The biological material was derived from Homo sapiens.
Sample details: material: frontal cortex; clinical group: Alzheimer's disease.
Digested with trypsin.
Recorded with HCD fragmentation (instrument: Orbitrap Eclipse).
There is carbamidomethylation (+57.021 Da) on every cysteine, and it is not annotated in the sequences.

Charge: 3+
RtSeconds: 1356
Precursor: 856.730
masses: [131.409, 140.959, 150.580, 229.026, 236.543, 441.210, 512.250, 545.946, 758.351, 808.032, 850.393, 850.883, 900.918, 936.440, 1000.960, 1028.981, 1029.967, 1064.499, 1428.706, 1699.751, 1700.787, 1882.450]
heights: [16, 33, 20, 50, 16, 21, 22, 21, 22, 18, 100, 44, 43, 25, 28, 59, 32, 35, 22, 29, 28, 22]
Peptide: AGPNTAGGAATPSSGGGGGGGGSGGGAGGERPK, 60%; other, 40%
Neutral mass: 2567.168 Da
Matched peaks: [(850.393, "y22++"), (1028.981, "y27++"), (900.918, "y23++"), (1064.499, "y28++"), (936.440, "y24++"), (512.250, "b6"), (758.351, "y20++"), (441.210, "b5")]